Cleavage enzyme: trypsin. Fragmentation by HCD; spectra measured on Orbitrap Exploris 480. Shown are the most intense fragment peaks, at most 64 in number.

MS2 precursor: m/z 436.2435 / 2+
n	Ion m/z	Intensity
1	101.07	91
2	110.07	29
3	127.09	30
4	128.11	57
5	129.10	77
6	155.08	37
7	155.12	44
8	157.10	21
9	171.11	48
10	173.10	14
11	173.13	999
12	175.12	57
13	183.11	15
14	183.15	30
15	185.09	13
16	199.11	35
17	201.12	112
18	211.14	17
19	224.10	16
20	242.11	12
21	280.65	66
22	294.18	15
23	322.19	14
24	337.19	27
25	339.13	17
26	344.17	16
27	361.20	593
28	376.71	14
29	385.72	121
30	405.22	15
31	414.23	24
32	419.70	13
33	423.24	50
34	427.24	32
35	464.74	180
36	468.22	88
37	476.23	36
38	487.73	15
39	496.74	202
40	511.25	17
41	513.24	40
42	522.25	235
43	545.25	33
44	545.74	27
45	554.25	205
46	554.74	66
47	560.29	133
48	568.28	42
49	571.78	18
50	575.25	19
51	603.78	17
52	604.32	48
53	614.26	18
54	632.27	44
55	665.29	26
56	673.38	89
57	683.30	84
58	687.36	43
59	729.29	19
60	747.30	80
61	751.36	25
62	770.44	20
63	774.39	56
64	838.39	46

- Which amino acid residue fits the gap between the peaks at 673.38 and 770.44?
  Here the gap is 97.06, a match for proline (P) with its residue mass of 97.05.

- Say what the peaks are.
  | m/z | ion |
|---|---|
| 175.12 | y1 |
| 322.19 | y2 |
| 423.24 | y3 |
| 560.29 | y4 |
| 280.65 | y4^2+ |
| 673.38 | y5 |
| 337.19 | y5^2+ |
| 770.44 | y6 |
| 385.72 | y6^2+ |
| 199.11 | b2 |
| 405.22 | y3-18 |
| 376.71 | y6-18^2+ |
| 294.18 | b3-18 |
| 171.11 | a2 |
| 427.24 | parent-18^2+ |
| 110.07 | imm(H) |

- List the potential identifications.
  TPLHTFR
How sure: 99%